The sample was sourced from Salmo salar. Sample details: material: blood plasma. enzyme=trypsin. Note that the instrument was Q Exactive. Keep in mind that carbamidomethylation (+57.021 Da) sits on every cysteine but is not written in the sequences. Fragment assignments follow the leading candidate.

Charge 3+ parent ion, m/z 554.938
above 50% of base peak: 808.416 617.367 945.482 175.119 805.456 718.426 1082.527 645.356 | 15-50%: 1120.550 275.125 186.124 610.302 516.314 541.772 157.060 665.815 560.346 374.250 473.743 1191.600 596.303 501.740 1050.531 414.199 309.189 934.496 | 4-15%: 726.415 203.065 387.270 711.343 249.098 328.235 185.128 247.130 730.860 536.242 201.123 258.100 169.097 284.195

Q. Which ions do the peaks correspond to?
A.
  175.12 y1+
  387.27 y3+
  516.31 y4+
  645.36 y5+
  808.42 y6+
  945.48 y7+
  1082.53 y8+
  541.77 y8++
  610.30 y9++
  203.07 b2+
  665.82 y10-NH3++
  247.13 internal HH-CO
  275.13 internal HH

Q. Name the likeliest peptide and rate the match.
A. SDIQHHHYEELVR 99%

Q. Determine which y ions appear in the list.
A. y1, y3, y4, y5, y6, y7, y8 and y9.

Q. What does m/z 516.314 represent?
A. The signal at m/z 516.314 corresponds to y4+, namely the last 4 residues (ELVR), charge 1+.

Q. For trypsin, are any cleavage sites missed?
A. Zero missed sites.